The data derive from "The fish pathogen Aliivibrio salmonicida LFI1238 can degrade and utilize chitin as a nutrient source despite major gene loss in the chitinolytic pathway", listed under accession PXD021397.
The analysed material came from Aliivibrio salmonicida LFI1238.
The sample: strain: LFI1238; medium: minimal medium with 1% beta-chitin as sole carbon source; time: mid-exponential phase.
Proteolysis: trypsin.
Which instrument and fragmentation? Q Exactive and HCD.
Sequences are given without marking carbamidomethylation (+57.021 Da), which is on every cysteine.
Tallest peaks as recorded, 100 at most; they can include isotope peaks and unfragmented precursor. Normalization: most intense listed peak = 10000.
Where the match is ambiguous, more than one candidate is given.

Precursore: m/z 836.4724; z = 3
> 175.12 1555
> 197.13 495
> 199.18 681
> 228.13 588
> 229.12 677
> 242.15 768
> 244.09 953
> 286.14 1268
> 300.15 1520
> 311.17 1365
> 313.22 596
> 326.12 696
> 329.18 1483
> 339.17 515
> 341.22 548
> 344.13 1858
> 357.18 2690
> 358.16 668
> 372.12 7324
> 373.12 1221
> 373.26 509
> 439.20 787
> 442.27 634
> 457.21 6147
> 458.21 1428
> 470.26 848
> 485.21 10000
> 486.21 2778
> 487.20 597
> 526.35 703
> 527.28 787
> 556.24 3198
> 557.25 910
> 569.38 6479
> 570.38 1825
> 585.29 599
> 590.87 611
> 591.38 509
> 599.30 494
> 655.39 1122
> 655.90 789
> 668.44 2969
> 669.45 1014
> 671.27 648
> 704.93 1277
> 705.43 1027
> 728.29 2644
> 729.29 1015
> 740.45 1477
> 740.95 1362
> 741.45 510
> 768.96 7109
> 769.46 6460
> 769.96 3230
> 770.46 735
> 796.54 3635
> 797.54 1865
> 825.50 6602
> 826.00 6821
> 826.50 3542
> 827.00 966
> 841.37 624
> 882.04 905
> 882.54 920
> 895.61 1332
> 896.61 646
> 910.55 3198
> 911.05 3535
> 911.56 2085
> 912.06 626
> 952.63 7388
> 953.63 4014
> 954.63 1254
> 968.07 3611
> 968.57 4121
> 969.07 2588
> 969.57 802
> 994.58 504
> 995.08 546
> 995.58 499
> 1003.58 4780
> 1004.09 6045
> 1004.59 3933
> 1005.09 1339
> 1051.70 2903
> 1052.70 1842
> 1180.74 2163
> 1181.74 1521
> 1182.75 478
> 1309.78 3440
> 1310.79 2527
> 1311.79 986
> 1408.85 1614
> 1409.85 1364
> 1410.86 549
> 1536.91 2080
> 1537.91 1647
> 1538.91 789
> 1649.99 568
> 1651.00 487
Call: CDLIADGIIGAVEEVGVKVPVVVR (99%)
PTMs: only the fixed ones; Calculated monoisotopic mass: 2506.3829 Da; Error: +5.0 ppm; Share of listed intensity explained: 76%; Bonds covered: 18 of 23; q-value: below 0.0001; Stretches of unproven order: C1-I4, P20-V21
Ion assignments: 175.12 y1; 197.13 VP internal; 228.13 GAV internal; 229.12 DL internal; 242.15 IGA internal; 244.09 ADG internal; 286.14 DGI internal; 300.15 IAD internal; 341.22 GIIG internal; 357.18 IADG internal; 358.16 VEE internal; 373.26 y3; 526.35 y10++; 569.38 y5; 570.38 y5 isotope; 590.87 y11++; 591.38 y11++ isotope; 655.39 y12++; 655.90 y12++ isotope; 668.44 y6; 669.45 y6 isotope; 704.93 y13++; 705.43 y13++ isotope; 740.45 y14++; 740.95 y14++ isotope; 741.45 y14++ 2nd isotope; 768.96 y15++; 769.46 y15++ isotope; 769.96 y15++ 2nd isotope; 770.46 y15++ 3rd isotope; 796.54 y7; 797.54 y7 isotope; 825.50 y16++; 826.00 y16++ isotope; 826.50 y16++ 2nd isotope; 827.00 y16++ 3rd isotope; 882.04 y17++; 882.54 y17++ isotope; 895.61 y8; 896.61 y8 isotope; 910.55 y18++; 911.05 y18++ isotope; 911.56 y18++ 2nd isotope; 912.06 y18++ 3rd isotope; 952.63 y9; 953.63 y9 isotope; 954.63 y9 2nd isotope; 968.07 y19++; 968.57 y19++ isotope; 969.07 y19++ 2nd isotope; 969.57 y19++ 3rd isotope; 994.58 y20-H2O++; 995.08 y20-H2O++ isotope; 995.58 y20-H2O++ 2nd isotope; 1003.58 y20++; 1004.09 y20++ isotope; 1004.59 y20++ 2nd isotope; 1005.09 y20++ 3rd isotope; 1051.70 y10; 1052.70 y10 isotope; 1180.74 y11; 1181.74 y11 isotope; 1182.75 y11 2nd isotope; 1309.78 y12; 1310.79 y12 isotope; 1311.79 y12 2nd isotope; 1408.85 y13; 1409.85 y13 isotope; 1410.86 y13 2nd isotope; 1536.91 y15; 1537.91 y15 isotope; 1538.91 y15 2nd isotope; 1649.99 y16; 1651.00 y16 isotope